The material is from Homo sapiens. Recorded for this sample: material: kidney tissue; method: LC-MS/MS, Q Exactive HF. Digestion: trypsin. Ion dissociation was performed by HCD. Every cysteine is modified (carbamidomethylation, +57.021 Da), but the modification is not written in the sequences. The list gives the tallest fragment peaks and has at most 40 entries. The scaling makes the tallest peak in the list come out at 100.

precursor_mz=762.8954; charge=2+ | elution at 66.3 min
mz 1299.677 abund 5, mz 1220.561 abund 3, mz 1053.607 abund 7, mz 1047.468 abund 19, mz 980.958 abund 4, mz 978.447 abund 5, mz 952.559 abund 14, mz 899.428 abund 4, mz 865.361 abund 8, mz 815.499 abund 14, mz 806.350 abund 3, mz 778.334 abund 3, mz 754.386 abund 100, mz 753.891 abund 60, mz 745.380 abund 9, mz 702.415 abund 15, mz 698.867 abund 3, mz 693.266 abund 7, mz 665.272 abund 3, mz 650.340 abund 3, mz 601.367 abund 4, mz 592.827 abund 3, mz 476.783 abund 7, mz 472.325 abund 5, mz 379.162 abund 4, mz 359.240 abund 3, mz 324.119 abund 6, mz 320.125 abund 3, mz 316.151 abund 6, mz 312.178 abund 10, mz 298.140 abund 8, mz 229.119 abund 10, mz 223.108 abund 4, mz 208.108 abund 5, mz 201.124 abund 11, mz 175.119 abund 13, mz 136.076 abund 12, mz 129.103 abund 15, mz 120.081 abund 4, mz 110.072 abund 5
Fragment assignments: 110.072 is immonium H | 175.119 is y(1) | 208.108 is b(2)-H2O | 324.119 is b(3)-NH3 | 359.240 is y(3) | 472.325 is y(4) | 476.783 is y(8)²⁺ | 592.827 is y(10)²⁺ | 601.367 is y(5) | 650.340 is y(11)²⁺ | 693.266 is b(6)-NH3 | 698.867 is y(12)²⁺ | 702.415 is y(6) | 753.891 is precursor-H2O²⁺ | 754.386 is precursor-NH3²⁺ | 806.350 is b(7)-NH3 | 815.499 is y(7) | 952.559 is y(8) | 1053.607 is y(9) | 1220.561 is b(11)-NH3 | 1299.677 is y(11)
Best hit: QPDMTHLTELALR (99%)
PTMs: none | Formula: C65H109N19O21S | Matched intensity: 67% | Source protein: VPS35 endosomal protein-sorting factor-like (VPS35L, Q7Z3J2) | Residues: 944-956 | Species: Homo sapiens | Measured neutral mass: 1523.776 Da | Residues whose order the peaks leave open: A11-L12